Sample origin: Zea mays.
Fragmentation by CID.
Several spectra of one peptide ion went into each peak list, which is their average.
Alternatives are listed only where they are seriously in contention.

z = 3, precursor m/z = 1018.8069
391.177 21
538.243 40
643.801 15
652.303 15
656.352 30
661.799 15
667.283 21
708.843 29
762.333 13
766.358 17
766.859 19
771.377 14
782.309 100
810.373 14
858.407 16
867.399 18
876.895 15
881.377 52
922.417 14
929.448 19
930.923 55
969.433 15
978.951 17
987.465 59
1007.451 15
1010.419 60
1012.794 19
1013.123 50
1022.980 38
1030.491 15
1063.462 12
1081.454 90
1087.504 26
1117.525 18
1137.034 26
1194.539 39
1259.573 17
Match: KIEDAVDSATSWLDSNQLAEVDEFEDK, confident, 99%
Cleavages seen: 18 of 26 | Residues the ladder does not order: K1-V6, S15-N16, E25-K27
Fragment matches: 391.177 -> y_3, 538.243 -> y_4, 667.283 -> y_5, 782.309 -> y_6, 881.377 -> y_7, 1010.419 -> y_8, 1081.454 -> y_9, 1194.539 -> y_10, 661.799 -> y_11++, 762.333 -> y_13++, 969.433 -> y_16++, 1063.462 -> y_18++, 656.352 -> b_6, 771.377 -> b_7, 858.407 -> b_8, 929.448 -> b_9, 1030.491 -> b_10, 1117.525 -> b_11, 652.303 -> b_12++, 708.843 -> b_13++, 766.358 -> b_14++, 930.923 -> b_17++, 987.465 -> b_18++, 1022.980 -> b_19++, 1087.504 -> b_20++, 1137.034 -> b_21++, 978.951 -> b_18-NH3++, 1012.794 -> precursor-H2O+++, 1013.123 -> precursor-NH3+++, 766.859 -> b_14++ 13C